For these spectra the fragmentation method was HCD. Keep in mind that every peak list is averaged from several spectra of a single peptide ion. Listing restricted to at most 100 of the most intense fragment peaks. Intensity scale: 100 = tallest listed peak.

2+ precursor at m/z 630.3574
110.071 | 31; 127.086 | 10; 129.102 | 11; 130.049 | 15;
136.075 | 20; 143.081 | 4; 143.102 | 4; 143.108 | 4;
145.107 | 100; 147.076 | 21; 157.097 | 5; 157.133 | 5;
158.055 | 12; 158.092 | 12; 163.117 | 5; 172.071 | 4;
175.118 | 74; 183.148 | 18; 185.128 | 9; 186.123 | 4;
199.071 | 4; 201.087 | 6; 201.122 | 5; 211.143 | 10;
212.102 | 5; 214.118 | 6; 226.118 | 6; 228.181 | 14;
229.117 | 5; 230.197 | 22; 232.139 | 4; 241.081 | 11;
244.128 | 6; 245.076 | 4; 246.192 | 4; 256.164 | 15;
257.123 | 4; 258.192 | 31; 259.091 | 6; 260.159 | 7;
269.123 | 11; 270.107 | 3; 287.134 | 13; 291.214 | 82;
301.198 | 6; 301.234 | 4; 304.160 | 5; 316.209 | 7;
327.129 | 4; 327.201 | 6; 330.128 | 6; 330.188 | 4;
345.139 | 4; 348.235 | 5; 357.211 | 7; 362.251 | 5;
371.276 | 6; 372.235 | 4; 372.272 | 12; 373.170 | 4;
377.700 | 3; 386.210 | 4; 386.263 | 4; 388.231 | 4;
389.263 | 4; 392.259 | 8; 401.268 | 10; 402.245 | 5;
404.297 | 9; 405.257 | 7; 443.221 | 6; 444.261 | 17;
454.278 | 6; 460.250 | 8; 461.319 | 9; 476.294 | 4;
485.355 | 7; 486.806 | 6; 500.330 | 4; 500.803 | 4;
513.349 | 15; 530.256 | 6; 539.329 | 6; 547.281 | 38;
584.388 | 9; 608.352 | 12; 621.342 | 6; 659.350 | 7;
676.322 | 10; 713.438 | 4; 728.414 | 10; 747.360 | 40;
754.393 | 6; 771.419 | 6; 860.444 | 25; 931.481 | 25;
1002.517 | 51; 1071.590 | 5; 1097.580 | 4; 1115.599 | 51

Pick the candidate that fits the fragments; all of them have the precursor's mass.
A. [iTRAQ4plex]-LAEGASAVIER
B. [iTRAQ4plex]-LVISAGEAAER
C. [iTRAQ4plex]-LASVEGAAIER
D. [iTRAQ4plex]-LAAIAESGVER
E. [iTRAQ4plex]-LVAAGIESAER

Answer: D
Matched ions (b and y): 5 for A, 4 for B, 5 for C, 12 for D and 4 for E.

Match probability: 0.99
Interpreted peaks: 145.11 tag ion | 158.09 y1-NH3 | 175.12 y1 | 226.12 internal SGV-H2O | 230.20 a1 | 244.13 internal SGV | 256.16 internal AAI | 258.19 b1 | 287.13 y2-NH3 | 301.23 a2 | 304.16 y2 | 327.20 internal AAIA | 345.14 internal AESG | 372.27 a3 | 373.17 internal ESGV | 443.22 y4-NH3 | 460.25 y4 | 485.36 a4 | 513.35 b4 | 530.26 y5-NH3 | 547.28 y5 | 584.39 b5 | 676.32 y6 | 747.36 y7 | 860.44 y8 | 931.48 y9 | 1002.52 y10